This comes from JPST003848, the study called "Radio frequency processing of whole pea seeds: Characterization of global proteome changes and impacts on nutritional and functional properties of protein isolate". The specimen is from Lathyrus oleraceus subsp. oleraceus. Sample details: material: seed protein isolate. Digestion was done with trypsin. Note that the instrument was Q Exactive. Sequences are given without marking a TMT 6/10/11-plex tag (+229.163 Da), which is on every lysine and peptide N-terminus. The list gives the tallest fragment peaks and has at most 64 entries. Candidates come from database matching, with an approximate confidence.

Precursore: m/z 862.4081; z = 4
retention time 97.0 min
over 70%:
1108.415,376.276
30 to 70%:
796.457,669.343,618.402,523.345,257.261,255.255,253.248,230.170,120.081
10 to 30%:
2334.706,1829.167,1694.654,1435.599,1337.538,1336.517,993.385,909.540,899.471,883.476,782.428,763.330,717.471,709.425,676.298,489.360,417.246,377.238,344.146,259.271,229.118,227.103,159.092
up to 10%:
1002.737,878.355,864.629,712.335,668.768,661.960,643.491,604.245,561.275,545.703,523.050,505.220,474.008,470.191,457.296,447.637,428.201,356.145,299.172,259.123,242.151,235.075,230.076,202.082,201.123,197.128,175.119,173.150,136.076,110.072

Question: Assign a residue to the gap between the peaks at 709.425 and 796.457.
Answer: Here the gap is 87.032, a match for serine (S) with its residue mass of 87.032.

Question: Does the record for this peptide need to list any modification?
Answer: Yes, this peptide has oxidation on M19.

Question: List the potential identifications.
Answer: ESDDSDDDVEVILGGIASM[Oxidation]NDDISWFK
Certainty: 0.99
Not ruled out: none in contention

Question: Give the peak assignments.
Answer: 120.081 is imm. F, 159.092 is imm. W, 230.170 is cleaved tag, 242.151 is int(GIA), 299.172 is int(GGIA), 344.146 is int(DVE), 376.276 is y1, 523.345 is y2, 561.275 is b3, 676.298 is b4, 709.425 is y3, 763.330 is b5, 796.457 is y4, 878.355 is b6, 909.540 is y5, 993.385 is b7, 1108.415 is b8, 1336.517 is b10, 1435.599 is b11

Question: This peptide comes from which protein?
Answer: aminopyrimidine aminohydrolase (KIW84_040875, A0A9D4X6Q6, Pisum sativum), residues 74 to 100.

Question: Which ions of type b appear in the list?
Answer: b3, b4, b5, b6, b7, b8, b10 and b11.

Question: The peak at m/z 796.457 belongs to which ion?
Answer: At m/z 796.457: y4, corresponding to the last 4 residues (SWFK), charge 1+.

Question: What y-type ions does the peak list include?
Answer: y1, y2, y3, y4 and y5.